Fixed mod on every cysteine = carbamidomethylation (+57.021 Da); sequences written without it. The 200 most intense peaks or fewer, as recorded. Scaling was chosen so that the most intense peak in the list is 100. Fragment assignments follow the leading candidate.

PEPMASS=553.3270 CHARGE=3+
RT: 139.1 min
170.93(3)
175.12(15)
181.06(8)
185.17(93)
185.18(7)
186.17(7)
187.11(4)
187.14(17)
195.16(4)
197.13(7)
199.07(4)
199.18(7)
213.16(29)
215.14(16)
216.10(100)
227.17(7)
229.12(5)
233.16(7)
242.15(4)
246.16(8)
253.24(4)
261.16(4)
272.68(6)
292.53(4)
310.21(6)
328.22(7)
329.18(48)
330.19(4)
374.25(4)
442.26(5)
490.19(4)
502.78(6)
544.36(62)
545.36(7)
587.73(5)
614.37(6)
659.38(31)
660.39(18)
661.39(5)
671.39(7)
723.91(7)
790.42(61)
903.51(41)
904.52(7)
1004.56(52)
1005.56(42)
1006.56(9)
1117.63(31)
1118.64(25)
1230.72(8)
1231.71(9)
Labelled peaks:
175.12 → y1
246.16 → y2
374.25 → y3
544.36 → y5
272.68 → y5 2+
659.38 → y6
790.42 → y7
903.51 → y8
1004.56 → y9
1230.72 → y11
213.16 → b2
185.17 → a2
187.11 → int. VS
187.14 → int. LT-CO
197.13 → int. LT-H2O
199.18 → int. LL-CO
215.14 → int. LT
216.10 → int. SQ
227.17 → int. LL
242.15 → int. QL
310.21 → int. LLT-H2O
328.22 → int. LLT
329.18 → int. SQL
442.26 → int. SQLL
186.17 → a2 isotope
330.19 → int. SQL isotope
545.36 → y5 isotope
660.39 → y6 isotope
661.39 → y6 2nd isotope
904.52 → y8 isotope
1005.56 → y9 isotope
1006.56 → y9 2nd isotope
Top hit: IVSQLLTLMDGLKAR
Certainty: high
Calculated mass: 1656.9597 Da; Precursor error: -0.3 ppm; Cleavages seen: 10 of 14; Observed mass: 1656.959 Da; Residues whose order the peaks leave open: I1-V2, S3-Q4, G11-L12

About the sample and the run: Peptides were generated by digestion with trypsin. MS instrument: Q Exactive | fragmentation: HCD.